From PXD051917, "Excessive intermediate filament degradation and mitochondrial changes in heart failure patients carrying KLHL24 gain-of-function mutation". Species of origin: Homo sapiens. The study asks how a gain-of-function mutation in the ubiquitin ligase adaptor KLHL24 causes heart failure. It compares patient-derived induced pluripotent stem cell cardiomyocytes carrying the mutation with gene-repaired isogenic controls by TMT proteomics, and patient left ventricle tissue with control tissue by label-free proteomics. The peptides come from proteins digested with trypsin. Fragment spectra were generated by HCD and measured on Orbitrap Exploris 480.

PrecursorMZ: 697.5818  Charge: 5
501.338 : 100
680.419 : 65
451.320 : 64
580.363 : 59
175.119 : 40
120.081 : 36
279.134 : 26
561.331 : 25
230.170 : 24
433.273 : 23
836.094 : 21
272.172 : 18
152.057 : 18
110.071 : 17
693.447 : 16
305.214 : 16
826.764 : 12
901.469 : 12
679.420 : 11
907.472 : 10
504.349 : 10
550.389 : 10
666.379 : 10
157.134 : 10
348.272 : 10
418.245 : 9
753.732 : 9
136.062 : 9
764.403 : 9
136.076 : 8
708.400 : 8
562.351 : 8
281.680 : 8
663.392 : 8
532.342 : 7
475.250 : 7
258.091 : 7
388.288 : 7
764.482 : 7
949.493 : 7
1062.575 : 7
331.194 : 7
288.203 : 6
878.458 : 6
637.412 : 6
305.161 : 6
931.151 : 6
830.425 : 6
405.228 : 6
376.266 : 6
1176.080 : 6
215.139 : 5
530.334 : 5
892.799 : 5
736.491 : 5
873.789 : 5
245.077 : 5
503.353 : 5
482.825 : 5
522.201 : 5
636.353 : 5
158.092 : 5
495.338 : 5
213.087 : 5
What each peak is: y1 +K[TMTpro] (451.320), y2 +E (580.363), y3 +I (693.447), y4 +A (764.482), b1 +[TMTpro]-Q (433.273), b2 +Q (561.331), b3 +F (708.400), b13^3 (764.403), b15^3 +SQ (836.094), b16^3 +I (873.789), b17^3 +T (907.472), b18^3 +A (931.151), y2-18 (562.351), y2-18^2 (281.680), immonium F (120.081), immonium Y (136.076), tag ion (305.214)
Sequence: [TMTpro]-QQFTEEEIYK[TMTpro]DRDSQITAIEK[TMTpro] 99%
Modifications: a TMTpro tag on the N-terminus, a TMTpro tag on K10 and a TMTpro tag on K21
Chemical formula: C135[13C]21H250N32[15N]6O50
Error: +0.3 ppm
Backbone bonds with an ion: 10 of 20
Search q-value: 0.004
Protein: RNA polymerase II-associated factor 1 homolog (PAF1, Q8N7H5)
Protein positions: 161-181
Measured neutral mass: 3482.873 Da